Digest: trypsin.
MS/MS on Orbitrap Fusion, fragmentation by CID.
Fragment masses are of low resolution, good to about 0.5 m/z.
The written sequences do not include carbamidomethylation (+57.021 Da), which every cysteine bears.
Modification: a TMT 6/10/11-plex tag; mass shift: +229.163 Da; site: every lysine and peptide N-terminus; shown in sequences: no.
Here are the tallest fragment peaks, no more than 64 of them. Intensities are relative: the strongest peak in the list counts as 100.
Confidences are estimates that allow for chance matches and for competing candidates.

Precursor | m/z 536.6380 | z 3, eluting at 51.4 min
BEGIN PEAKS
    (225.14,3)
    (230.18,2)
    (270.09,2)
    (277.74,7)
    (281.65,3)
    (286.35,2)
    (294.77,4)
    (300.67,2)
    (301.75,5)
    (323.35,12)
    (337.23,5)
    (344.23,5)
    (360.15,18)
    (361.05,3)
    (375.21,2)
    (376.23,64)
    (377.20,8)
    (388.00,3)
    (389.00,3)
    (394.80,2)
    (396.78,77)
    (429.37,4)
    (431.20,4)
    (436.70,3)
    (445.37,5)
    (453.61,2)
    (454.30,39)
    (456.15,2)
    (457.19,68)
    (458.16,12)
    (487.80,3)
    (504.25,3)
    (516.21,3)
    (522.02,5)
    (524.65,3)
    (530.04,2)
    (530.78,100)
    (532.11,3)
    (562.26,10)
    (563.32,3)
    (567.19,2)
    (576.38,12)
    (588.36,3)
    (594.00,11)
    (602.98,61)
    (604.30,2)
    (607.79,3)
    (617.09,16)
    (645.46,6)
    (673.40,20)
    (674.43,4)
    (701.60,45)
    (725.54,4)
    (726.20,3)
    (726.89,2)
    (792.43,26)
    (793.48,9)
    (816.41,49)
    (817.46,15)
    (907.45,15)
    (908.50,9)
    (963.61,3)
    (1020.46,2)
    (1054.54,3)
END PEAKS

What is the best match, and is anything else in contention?
NLPFDFT(-18.01)WK, probability 0.90

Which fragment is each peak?
376.23 → y1
562.26 → y2
281.65 → y2++
645.46 → y3
323.35 → y3++
792.43 → y4
396.78 → y4++
907.45 → y5
454.30 → y5++
1054.54 → y6
576.38 → y7++
344.23 → b1
457.19 → b2
816.41 → b5
963.61 → b6
617.09 → b8++
429.37 → a2
673.40 → a4
530.78 → p-H2O+++
377.20 → y1 13C
458.16 → b2 13C
563.32 → y2 13C
793.48 → y4 13C
817.46 → b5 13C
908.50 → y5 13C

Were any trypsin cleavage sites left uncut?
Count: 0.

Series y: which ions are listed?
y1, y2, y3, y4, y5, y6 and y7.

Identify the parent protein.
Heterogeneous nuclear ribonucleoprotein M (HNRNPM, P52272), residues 659 to 667.